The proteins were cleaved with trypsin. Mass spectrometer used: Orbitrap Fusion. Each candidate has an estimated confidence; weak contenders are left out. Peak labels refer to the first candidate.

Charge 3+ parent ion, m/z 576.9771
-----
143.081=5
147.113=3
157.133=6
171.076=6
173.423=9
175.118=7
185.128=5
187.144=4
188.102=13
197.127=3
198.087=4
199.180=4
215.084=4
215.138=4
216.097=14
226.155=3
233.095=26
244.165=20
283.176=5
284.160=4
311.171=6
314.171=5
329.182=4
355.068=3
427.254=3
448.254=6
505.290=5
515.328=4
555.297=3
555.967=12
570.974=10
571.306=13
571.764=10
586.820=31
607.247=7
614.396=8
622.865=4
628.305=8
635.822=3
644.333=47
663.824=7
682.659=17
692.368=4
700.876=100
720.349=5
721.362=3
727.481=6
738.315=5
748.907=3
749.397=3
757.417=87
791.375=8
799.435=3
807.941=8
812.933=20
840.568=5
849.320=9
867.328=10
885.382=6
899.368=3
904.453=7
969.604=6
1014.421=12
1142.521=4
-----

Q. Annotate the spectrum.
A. 175.118 y1 | 187.144 int TL-CO | 188.102 a2 | 197.127 int TL-H2O | 198.087 b2-H2O | 215.138 int TL | 216.097 b2 | 311.171 b3-H2O | 329.182 b3 | 505.290 y7^2+ | 570.974 precursor-H2O^3+ | 571.306 precursor-NH3^3+ | 586.820 y8^2+ | 635.822 y9-NH3^2+ | 644.333 y9^2+ | 692.368 y10-NH3^2+ | 700.876 y10^2+ | 720.349 b6 | 721.362 b11^2+ | 748.907 y11-NH3^2+ | 757.417 y11^2+ | 799.435 y12-NH3^2+ | 807.941 y12^2+

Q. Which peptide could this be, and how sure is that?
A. NTLIDYWREIHLR (99%)
Probably mixed in: IAELLVQIVR (2+, m/z 577.37): 185.128 b2 | 314.171 b3 | 427.254 b4 | 515.328 y4 | 614.396 y5 | 727.481 y6 | 840.568 y7 | 969.604 y8